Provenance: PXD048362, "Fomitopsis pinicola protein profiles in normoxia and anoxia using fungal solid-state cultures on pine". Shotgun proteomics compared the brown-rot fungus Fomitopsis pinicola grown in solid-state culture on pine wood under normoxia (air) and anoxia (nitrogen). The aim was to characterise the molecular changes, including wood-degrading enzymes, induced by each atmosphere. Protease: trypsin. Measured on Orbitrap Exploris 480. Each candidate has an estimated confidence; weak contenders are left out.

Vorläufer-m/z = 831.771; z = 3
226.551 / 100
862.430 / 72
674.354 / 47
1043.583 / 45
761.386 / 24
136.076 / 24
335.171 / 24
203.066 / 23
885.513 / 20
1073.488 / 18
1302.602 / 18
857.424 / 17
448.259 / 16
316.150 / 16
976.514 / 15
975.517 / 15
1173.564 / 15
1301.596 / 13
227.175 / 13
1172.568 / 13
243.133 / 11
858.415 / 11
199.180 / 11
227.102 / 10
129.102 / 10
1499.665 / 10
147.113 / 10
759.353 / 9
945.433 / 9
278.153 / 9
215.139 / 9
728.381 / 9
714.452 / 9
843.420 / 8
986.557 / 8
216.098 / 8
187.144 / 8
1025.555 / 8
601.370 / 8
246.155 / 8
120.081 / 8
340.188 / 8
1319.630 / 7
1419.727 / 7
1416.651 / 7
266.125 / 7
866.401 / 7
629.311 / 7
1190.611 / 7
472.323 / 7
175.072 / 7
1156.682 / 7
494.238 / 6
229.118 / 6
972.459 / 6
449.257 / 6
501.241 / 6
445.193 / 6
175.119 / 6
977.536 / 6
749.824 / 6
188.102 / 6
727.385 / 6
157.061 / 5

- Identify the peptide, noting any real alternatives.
  ILLNSGEFYANDLGTGNLELLAR 0.98

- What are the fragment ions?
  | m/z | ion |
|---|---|
| 175.12 | y1 |
| 246.16 | y2 |
| 472.32 | y4 |
| 601.37 | y5 |
| 714.45 | y6 |
| 885.51 | y8 |
| 986.56 | y9 |
| 1043.58 | y10 |
| 1156.68 | y11 |
| 1190.61 | y22(2+) |
| 227.18 | b2 |
| 1319.63 | b12-H2O |
| 199.18 | a2 |
| 216.10 | int(GTG) |
| 120.08 | immonium F |
| 136.08 | immonium Y |
Likely co-fragmented peptide: SDLESYIHQVENTITSPEIGMK, 3+, precursor 831.07. Ions: y1 147.11, b2 203.07, y2 278.15, b3 316.15, y3 335.17, b4 445.19, y4 448.26, y6 674.35, y7 761.39, y8 862.43, b8 945.43, y9 975.52, b9 1073.49, b11 1301.60